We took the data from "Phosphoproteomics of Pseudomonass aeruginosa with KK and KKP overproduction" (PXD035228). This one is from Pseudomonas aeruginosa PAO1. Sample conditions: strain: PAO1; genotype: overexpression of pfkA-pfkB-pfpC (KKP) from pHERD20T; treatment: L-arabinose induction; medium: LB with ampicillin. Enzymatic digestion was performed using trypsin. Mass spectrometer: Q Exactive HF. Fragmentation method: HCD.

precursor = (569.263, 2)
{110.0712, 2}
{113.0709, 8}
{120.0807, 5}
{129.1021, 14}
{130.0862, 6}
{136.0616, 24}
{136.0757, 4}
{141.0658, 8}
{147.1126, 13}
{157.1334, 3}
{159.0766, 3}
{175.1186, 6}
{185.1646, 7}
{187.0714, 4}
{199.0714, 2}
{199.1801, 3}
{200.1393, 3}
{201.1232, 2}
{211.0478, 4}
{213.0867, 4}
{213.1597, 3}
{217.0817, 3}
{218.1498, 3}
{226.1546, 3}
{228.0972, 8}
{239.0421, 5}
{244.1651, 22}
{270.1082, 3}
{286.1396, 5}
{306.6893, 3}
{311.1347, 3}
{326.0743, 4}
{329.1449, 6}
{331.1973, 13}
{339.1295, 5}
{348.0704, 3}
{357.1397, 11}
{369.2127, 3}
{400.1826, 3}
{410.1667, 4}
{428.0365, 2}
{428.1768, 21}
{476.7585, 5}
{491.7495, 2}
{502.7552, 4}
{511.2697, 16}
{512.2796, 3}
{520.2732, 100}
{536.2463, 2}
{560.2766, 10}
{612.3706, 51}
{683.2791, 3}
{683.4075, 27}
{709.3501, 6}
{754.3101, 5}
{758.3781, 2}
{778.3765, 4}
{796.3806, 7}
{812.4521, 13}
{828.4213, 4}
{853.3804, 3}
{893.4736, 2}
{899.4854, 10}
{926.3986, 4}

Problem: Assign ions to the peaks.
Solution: y1 +K at 147.11, y2 +P at 244.17, y3 +S at 331.20, y6 +PAL at 612.37, y6(2+) at 306.69, y7 +A at 683.41, y8 +E at 812.45, y9 +S at 899.49, b2 +S(+79.97)A at 239.04, b3 +S at 326.07, y1-H2O at 129.10, y1-NH3 at 130.09, y2-H2O at 226.15, y10-H2O(2+) at 476.76, b2-H3PO4 at 141.07, b3-H3PO4 at 228.10, b4-H3PO4 at 357.14, b5-H3PO4 at 428.18, b8-H3PO4 at 709.35, b9-H3PO4 at 796.38, a2 at 211.05, precursor-H3PO4(2+) at 520.27, AS internal at 159.08, SE-H2O internal at 199.07, LS internal at 201.12, SE internal at 217.08, PALS internal at 369.21

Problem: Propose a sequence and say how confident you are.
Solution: S(+79.97)ASEAPALSPK - high, 98%